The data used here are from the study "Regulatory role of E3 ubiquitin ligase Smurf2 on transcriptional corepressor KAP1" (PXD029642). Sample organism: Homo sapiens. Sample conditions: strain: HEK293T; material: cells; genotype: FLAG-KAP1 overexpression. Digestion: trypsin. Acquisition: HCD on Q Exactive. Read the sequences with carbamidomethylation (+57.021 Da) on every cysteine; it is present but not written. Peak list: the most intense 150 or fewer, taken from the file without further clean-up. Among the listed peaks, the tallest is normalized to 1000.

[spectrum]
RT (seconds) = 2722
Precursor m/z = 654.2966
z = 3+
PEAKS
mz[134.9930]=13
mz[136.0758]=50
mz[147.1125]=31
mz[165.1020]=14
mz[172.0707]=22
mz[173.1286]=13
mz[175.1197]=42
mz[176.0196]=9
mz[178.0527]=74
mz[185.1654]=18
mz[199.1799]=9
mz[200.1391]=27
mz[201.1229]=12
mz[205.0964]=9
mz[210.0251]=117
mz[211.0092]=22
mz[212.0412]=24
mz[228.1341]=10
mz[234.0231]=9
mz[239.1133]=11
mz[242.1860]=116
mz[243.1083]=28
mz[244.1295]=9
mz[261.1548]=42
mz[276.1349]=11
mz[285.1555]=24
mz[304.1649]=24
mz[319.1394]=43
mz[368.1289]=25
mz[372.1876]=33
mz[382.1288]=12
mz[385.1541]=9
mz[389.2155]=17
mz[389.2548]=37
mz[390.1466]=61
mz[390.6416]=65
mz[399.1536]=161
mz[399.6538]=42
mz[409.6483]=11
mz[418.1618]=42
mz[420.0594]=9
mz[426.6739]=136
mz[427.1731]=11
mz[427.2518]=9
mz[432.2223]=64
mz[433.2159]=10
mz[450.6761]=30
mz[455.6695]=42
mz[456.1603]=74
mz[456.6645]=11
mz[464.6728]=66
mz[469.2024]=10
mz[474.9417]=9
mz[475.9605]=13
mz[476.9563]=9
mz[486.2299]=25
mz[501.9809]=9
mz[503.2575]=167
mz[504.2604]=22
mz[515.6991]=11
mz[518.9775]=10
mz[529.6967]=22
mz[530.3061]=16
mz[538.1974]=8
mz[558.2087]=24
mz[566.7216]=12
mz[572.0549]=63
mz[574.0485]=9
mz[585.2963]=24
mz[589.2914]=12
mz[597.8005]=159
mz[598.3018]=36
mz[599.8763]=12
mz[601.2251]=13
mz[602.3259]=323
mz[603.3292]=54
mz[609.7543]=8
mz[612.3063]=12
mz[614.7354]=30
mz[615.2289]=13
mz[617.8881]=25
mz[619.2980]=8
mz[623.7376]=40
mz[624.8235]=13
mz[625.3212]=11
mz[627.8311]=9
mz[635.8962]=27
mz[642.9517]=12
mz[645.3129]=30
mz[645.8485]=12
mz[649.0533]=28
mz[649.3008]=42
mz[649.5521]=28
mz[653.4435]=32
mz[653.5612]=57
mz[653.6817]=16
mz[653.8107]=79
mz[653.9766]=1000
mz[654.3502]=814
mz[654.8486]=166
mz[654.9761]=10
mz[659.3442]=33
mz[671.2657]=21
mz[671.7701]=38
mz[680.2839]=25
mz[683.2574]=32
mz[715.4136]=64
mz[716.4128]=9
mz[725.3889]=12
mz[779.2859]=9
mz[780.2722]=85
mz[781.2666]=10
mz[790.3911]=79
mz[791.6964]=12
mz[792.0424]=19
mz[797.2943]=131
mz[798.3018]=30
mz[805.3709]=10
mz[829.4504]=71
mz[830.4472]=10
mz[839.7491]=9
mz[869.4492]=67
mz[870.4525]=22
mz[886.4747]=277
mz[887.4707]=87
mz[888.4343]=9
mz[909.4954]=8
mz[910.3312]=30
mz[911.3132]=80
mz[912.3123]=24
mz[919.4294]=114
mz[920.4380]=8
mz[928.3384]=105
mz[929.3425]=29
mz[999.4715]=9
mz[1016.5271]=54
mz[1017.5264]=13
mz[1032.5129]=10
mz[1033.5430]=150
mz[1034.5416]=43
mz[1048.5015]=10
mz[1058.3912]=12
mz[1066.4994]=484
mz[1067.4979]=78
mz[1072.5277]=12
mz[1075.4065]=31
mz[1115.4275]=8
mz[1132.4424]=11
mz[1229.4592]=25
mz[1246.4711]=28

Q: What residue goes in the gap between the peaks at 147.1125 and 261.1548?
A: Observed difference: 114.0423. Matching residue: asparagine (N). Residue mass: 114.0429.

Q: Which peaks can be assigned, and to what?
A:
147.11  y1
261.15  y2
389.22  y3
503.26  y4
602.33  y5
715.41  y6
829.45  y7
886.47  y8
1033.54  y9
683.26  b5
797.29  b6
399.15  b6^2+
928.34  b7
464.67  b7^2+
1075.41  b8
1132.44  b9
566.72  b9^2+
1246.47  b10
623.74  b10^2+
680.28  b11^2+
244.13  y2-NH3
372.19  y3-NH3
486.23  y4-NH3
585.30  y5-NH3
869.45  y8-NH3
1016.53  y9-NH3
779.29  b6-H2O
780.27  b6-NH3
390.15  b6-H2O^2+
390.64  b6-NH3^2+
910.33  b7-H2O
911.31  b7-NH3
455.67  b7-H2O^2+
456.16  b7-NH3^2+
1058.39  b8-NH3
529.70  b8-NH3^2+
558.21  b9-NH3^2+
1229.46  b10-NH3
614.74  b10-H2O^2+
615.23  b10-NH3^2+
671.77  b11-NH3^2+
172.07  internal GN
200.14  internal NI-CO
205.10  internal FG
228.13  internal NI
243.11  internal QN
285.16  internal GNI
319.14  internal FGN
432.22  internal FGNI
399.65  b6^2+ isotope
456.66  b7-NH3^2+ isotope
504.26  y4 isotope
603.33  y5 isotope
716.41  y6 isotope
798.30  b6 isotope
830.45  y7 isotope
870.45  y8-NH3 isotope
887.47  y8 isotope
912.31  b7-NH3 isotope
929.34  b7 isotope
1017.53  y9-NH3 isotope
1034.54  y9 isotope

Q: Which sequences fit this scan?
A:
1) QCHEQNMFGNIVNQNK (prob. 99%)
Likely interfering peptide: IKFEMEQNLR, charge 2, m/z 654.34; its peaks: y1 175.12, b2 242.19, b3 389.25, y4 530.31, y5 659.34, y6 790.39, y7 919.43, y8 1066.50